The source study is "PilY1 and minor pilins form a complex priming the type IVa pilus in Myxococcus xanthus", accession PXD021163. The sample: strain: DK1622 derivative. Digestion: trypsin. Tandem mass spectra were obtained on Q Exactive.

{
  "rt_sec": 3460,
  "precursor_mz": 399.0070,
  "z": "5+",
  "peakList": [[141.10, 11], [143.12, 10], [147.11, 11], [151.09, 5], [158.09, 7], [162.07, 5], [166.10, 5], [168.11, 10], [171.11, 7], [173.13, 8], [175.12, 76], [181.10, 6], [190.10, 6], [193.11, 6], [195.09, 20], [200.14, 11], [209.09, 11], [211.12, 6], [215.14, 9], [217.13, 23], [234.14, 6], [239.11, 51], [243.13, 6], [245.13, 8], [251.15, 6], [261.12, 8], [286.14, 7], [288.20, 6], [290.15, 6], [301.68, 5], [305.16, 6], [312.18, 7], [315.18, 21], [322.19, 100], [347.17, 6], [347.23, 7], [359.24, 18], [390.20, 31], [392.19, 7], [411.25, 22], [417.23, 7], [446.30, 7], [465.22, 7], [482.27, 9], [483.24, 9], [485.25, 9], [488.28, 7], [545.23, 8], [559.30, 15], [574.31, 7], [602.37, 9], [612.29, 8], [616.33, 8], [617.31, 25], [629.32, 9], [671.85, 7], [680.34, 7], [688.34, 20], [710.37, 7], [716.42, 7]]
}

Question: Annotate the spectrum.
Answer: 175.12 y1, 322.19 y2, 485.25 y3, 617.31 y9(2+), 239.11 b2, 483.24 b4, 616.33 b10(2+), 158.09 y1-NH3, 305.16 y2-NH3, 465.22 b4-H2O, 612.29 b5-H2O, 211.12 a2, 217.13 int PF-CO, 245.13 int PF, 417.23 int YRP

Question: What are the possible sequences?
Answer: {"HTPFFKGYRPQFYFR": "99%"}